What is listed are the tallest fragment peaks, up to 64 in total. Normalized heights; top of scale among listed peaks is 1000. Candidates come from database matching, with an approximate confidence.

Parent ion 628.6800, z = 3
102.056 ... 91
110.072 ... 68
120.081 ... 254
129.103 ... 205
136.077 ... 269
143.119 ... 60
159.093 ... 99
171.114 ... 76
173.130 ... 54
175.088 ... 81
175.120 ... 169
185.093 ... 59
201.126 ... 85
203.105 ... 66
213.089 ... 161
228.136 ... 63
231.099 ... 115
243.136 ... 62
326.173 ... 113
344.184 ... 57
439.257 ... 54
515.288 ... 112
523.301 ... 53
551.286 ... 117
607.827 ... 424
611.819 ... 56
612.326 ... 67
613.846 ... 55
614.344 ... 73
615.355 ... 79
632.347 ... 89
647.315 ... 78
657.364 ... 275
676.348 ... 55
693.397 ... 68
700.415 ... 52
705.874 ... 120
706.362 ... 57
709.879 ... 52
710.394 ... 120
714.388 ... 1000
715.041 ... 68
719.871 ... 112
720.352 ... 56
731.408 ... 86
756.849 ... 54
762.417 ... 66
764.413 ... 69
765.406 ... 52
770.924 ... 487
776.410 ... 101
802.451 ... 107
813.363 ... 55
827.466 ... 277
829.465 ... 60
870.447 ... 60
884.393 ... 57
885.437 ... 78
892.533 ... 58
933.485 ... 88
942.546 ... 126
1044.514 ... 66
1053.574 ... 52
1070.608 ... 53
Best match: ETLINVLNASVDRHFR 0.99
Mods: none
Calculated mass: 1883.0013 Da
Mass error: +8.9 ppm
Intensity explained: 54%
Organism: Acididesulfobacillus acetoxydans
Order taken from the database: E1-T2, N8-D12, R13-F15
Ions assigned: 102.06: a1 | 110.07: imm(H) | 120.08: imm(F) | 175.12: y1 | 203.11: a2 | 213.09: b2-H2O | 228.14: int. IN | 231.10: b2 | 326.17: b3-H2O | 344.18: b3 | 439.26: b4-H2O | 551.29: y9++ | 607.83: y10++ | 615.36: y4 | 657.36: y11++ | 705.87: y12-NH3++ | 714.39: y12++ | 762.42: y13-NH3++ | 770.92: y13++ | 827.47: y14++
Probably mixed in: AHNFDEVALGYTEEMAVEEAKR (4+), giving 731.41: y6 | 802.45: y7 | 813.36: b7 | 884.39: b8 | 933.49: y8

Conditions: Taxon: Acididesulfobacillus acetoxydans. The protein sample was treated with trypsin for digestion. Which instrument and fragmentation? Orbitrap Exploris 480 and HCD.